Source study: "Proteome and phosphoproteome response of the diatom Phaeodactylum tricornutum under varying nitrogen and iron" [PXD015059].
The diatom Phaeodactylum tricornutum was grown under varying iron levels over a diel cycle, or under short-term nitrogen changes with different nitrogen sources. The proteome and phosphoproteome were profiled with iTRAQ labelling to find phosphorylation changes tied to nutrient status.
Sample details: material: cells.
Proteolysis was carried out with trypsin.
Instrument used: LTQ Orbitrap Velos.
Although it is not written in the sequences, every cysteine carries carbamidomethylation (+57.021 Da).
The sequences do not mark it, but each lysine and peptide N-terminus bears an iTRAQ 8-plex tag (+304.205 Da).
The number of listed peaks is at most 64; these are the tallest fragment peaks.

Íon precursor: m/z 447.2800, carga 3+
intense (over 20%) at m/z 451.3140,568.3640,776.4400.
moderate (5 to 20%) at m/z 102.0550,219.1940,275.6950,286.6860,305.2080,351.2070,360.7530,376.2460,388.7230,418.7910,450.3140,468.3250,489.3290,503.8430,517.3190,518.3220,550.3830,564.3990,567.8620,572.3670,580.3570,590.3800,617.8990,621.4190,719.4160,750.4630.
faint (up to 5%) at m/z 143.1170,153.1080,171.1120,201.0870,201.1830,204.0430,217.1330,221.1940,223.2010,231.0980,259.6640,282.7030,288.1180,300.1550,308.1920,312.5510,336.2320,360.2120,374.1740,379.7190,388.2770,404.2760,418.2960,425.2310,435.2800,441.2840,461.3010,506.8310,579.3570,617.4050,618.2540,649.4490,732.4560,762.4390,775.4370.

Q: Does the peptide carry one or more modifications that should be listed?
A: None to report.

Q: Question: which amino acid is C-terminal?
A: Lysine [K].

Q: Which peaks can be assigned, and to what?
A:
y1+	451.3140
y2+	564.3990
y2++	282.7030
y3+	621.4190
y4+	750.4630
b1+	376.2460
b2+	489.3290
b3+	590.3800
b4+	719.4160
b5+	776.4400
y4-H2O+	732.4560
b3-H2O+	572.3670
precursor-H2O+++	441.2840
int GI-CO	143.1170
int GI	171.1120
int TE	231.0980
int TEG	288.1180
int EGI	300.1550
immonium E	102.0550
cleaved tag	305.2080

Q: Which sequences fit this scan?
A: ALTEGIK
How sure: probable

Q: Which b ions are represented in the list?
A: b1, b2, b3, b4 and b5.

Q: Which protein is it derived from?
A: Mg-protoporphyrin IX chelatase (chlI, A0A6B9XTZ5), residues 127 to 133.

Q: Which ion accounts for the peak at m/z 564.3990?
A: What appears at m/z 564.3990 is y2+, namely the last 2 residues (IK), charge 1+.